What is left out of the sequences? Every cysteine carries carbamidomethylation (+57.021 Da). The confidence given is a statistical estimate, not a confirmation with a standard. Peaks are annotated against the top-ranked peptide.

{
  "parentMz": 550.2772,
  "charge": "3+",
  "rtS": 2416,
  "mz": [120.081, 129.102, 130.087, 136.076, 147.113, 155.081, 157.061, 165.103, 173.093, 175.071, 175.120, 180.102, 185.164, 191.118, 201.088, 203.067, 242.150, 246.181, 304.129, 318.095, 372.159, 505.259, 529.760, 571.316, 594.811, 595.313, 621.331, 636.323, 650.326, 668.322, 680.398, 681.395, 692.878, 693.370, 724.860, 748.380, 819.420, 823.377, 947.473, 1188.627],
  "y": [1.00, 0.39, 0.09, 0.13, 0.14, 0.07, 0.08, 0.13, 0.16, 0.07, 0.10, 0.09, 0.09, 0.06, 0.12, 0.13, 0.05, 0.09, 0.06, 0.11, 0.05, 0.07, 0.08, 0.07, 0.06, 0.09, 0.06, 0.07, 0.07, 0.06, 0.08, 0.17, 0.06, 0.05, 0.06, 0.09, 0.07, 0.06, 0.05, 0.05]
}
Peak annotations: 175.120 -> y1; 505.259 -> y4; 748.380 -> y6; 819.420 -> y7; 947.473 -> y8; 1188.627 -> y10; 594.811 -> y10^2+; 668.322 -> y11^2+; 724.860 -> y12^2+; 201.088 -> b2; 529.760 -> y9-NH3^2+; 692.878 -> y12-CH4SO^2+; 173.093 -> a2; 595.313 -> y10^2+ M+1
Interpretation: AELM(+15.99)LQQADKLGCR (confidence 99%)
PTMs: oxidation on M4
Precursor error: +1.5 ppm
Bond coverage: 8 of 13
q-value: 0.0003
Precursor neutral mass: 1647.810 Da
Residues whose order the peaks leave open: A1-E2, L5-Q6, D9-K10, L11-C13

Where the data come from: The peptides come from proteins digested with trypsin. Acquisition was done on Q Exactive HF.